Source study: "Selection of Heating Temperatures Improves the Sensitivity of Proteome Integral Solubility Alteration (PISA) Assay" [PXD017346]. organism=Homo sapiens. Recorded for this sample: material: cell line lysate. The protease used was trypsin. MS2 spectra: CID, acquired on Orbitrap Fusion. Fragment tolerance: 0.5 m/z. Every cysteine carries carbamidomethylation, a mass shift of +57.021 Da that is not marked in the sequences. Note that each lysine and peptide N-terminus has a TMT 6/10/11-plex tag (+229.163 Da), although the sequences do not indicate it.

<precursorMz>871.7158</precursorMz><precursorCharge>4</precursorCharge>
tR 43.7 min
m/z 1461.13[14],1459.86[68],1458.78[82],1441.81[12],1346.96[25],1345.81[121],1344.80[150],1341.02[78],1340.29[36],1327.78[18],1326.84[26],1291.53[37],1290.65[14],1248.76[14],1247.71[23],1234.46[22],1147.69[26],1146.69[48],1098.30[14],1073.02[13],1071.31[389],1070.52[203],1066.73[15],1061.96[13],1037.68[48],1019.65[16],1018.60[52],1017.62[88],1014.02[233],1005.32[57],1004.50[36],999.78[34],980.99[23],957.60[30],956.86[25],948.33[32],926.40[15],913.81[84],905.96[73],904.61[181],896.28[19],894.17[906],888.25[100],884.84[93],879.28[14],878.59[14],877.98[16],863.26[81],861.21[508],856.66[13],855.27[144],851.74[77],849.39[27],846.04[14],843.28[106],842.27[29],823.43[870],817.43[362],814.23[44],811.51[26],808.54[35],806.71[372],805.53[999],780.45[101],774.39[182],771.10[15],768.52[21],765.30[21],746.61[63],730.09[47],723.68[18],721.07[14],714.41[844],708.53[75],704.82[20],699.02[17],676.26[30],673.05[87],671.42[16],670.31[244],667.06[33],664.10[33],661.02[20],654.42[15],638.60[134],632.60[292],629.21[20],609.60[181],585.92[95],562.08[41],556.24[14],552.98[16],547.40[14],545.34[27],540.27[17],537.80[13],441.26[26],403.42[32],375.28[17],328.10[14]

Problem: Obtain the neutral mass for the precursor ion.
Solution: Using (m/z − 1.00728) × 4, the mass is 3482.834 Da.

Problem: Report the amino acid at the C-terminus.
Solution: Residue: arginine (R).

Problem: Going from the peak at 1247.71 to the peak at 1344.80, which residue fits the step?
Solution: The separation is 97.09, consistent with proline (P) at residue mass 97.05.

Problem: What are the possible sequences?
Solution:
1. VTNNMQRPGFATHAASINPTELVPYGLSLR - 0.99

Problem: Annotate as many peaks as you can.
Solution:
mz,ion
545.34,y5
708.53,y6
805.53,y7
403.42,y7^2+
904.61,y8
1017.62,y9
1146.69,y10
1247.71,y11
1344.80,y12
673.05,y12^2+
1458.78,y13
730.09,y13^2+
585.92,b8^2+
913.81,b15^2+
609.60,b15^3+
638.60,b16^3+
1014.02,b17^2+
1070.52,b18^2+
714.41,b18^3+
780.45,b20^3+
1234.46,b21^2+
823.43,b21^3+
861.21,b22^3+
1340.29,b23^2+
894.17,b23^3+
1326.84,y12-18
774.39,b12^2+ or b20-18^3+
806.71,y7 isotope
1018.60,y9 isotope
1147.69,y10 isotope
1248.76,y11 isotope
1327.78,y12-18 isotope
1345.81,y12 isotope
1459.86,y13 isotope

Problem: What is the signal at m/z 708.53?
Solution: That's y6 at m/z 708.53, in other words the last 6 residues (YGLSLR), charge 1+.

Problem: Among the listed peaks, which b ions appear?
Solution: b8, b15, b16, b17, b18, b20, b21, b22 and b23.

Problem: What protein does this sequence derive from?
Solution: Integrin beta-4 (ITGB4, P16144), residues 794 to 823.

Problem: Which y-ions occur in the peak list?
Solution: y5, y6, y7, y8, y9, y10, y11, y12 and y13.